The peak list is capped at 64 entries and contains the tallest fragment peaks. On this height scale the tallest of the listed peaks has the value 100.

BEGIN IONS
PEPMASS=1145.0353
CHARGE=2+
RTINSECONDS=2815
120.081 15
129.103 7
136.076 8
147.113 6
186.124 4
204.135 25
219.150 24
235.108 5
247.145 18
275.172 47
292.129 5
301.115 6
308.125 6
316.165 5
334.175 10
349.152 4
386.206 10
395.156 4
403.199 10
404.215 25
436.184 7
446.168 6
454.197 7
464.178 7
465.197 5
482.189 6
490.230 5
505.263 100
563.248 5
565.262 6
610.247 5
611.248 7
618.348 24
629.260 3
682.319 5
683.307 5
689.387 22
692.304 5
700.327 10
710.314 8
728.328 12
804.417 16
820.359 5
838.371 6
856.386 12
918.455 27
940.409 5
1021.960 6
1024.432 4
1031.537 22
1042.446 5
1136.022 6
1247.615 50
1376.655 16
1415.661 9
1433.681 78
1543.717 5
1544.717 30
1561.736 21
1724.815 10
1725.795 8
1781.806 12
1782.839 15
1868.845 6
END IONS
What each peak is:
147.113 → y1 +K
204.135 → y2 +G
275.172 → y3 +A
404.215 → y4 +E
505.263 → y5 +T
618.348 → y6 +I
689.387 → y7 +A
804.417 → y8 +D
918.455 → y9 +N
1031.537 → y10 +L
1247.615 → y12 +TD
1376.655 → y13 +E
1433.681 → y14 +G
1561.736 → y15 +Q
1724.815 → y16 +Y
1868.845 → y18 +SG
1021.960 → y20++ +SS
247.145 → b2 +VF
334.175 → b3 +S
565.262 → b6 +SSG
728.328 → b7 +Y
856.386 → b8 +Q
1042.446 → b10 +GE
129.103 → y1-H2O
186.124 → y2-H2O
386.206 → y4-H2O
1415.661 → y14-H2O
1543.717 → y15-H2O
1544.717 → y15-NH3
316.165 → b3-H2O
403.199 → b4-H2O
490.230 → b5-H2O
710.314 → b7-H2O
838.371 → b8-H2O
1024.432 → b10-H2O
219.150 → a2
700.327 → a7
1136.022 → p-H2O++
235.108 → internal FS
292.129 → internal YQ
301.115 → internal NDA
308.125 → internal SGY
349.152 → internal GYQ
395.156 → internal SSGY
436.184 → internal SGYQ
120.081 → imm F
136.076 → imm Y
Call: VFSSSGYQGETDLNDAITEAGK
ID confidence: 99%
PTMs: none
Chemical formula: C97H149N25O39
Monoisotopic mass: 2288.0445 Da
Error: +5.1 ppm
Explained intensity: 88%
Backbone bonds with an ion: 18 of 21
From protein: Sorting nexin-9 (SNX9, Q9Y5X1)
Residues whose order the peaks leave open: V1-F2, S5-G6, T11-D12

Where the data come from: The sample comes from Homo sapiens. Fragment ions were generated by HCD.